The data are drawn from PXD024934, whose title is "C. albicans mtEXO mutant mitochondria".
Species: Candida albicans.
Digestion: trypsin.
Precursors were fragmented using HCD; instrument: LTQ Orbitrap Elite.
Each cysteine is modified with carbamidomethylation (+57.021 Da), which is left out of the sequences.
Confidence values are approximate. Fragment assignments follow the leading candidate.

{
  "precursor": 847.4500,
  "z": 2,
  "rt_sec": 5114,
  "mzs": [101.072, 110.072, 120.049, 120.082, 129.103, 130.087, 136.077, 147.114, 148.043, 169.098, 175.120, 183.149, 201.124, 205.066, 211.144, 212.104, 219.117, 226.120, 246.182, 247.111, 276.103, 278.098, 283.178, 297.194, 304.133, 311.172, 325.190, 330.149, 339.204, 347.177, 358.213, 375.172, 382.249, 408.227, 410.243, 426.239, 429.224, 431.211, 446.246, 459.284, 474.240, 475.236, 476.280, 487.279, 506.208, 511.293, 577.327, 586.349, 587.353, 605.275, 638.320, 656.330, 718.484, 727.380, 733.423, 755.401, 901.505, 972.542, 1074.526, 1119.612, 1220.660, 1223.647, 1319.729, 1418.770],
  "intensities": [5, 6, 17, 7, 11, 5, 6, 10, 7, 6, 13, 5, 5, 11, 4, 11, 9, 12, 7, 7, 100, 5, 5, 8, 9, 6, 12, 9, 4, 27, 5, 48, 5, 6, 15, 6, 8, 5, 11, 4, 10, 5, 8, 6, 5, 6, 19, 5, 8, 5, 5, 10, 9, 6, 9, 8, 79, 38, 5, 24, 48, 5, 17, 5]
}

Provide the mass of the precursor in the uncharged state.
1692.885 Da, where the mass equals 2 times (m/z − 1.00728).

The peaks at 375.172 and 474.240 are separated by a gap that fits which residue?
A residue mass of 99.068, that of valine (V), matches the observed gap of 99.068.

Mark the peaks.
- 147.114: y1 +K
- 246.182: y2 +V
- 577.327: y5 +TTE
- 901.505: y9
- 972.542: y10 +A
- 1119.612: y11 +F
- 1220.660: y12 +T
- 1319.729: y13 +V
- 276.103: b3 +AGM[Oxidation]
- 375.172: b4 +V
- 474.240: b5 +V
- 129.103: y1-H2O
- 130.087: y1-NH3
- 212.104: b3-CH4SO
- 311.172: b4-CH4SO
- 410.243: b5-CH4SO
- 511.293: b6-CH4SO
- 101.072: a2
- 347.177: a4
- 446.246: a5
- 169.098: int(AP)
- 201.124: int(VT)
- 205.066: int(GM[Oxidation])
- 219.117: int(M[Oxidation]V-CO)
- 226.120: int(PAG)
- 247.111: int(M[Oxidation]V)
- 304.133: int(GM[Oxidation]V)
- 325.190: int(PAGV)
- 426.239: int(PAGVT)
- 120.082: immonium F

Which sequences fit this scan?
AGM[Oxidation]VVTFAPAGVTTEVK, probability 99%

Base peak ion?
mz=276.103; ion=b3; description=the first 3 residues (AGM), charge 1+

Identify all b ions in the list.
b3, b4 and b5.